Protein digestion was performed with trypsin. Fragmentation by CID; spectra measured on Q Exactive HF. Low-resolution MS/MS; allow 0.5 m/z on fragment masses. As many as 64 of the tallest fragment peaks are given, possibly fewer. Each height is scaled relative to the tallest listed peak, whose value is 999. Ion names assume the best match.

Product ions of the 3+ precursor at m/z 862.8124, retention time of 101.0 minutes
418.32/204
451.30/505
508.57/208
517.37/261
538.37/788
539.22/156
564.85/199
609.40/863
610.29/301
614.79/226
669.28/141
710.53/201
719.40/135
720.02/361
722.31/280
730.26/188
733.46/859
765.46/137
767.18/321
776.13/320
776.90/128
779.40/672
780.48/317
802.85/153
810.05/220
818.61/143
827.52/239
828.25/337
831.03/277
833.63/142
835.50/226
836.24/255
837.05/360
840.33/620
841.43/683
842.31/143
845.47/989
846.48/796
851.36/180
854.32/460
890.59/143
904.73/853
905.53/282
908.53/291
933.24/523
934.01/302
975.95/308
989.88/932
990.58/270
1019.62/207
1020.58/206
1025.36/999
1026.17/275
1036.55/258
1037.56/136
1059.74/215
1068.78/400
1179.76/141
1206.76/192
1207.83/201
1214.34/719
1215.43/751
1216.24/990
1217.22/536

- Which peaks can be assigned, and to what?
  y1 +K[TMTpro] 451.30 | y2 +S 538.37 | y3 +A 609.40 | y4 +L 722.31 | y5 +G 779.40 | y6 +E 908.53 | y7 +Q 1036.55 | y12 2+ 836.24 | b9 2+ 669.28 | b10 2+ +T 719.40 | b11 2+ +I 776.13 | b12 2+ +Q 840.33 | b13 2+ +E 904.73 | b14 2+ +G 933.24 | b15 2+ +L 989.88 | b16 2+ +A 1025.36 | b17 2+ +S 1068.78 | y6-H2O 890.59 | y7-NH3 1019.62 | b10-H2O 2+ 710.53 | b12-H2O 2+ 831.03 | y2 isotope 539.22 | y3 isotope 610.29 | y5 isotope 780.48 | y7 isotope 1037.56

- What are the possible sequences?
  {"[TMTpro]-ATGRPEC[Carbamidomethyl]FLTIQEGLASK[TMTpro]": "near certain"}

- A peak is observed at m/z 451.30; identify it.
  The ion y1 accounts for m/z 451.30: the last residue (K), charge 1+.

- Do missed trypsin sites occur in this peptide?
  None were missed.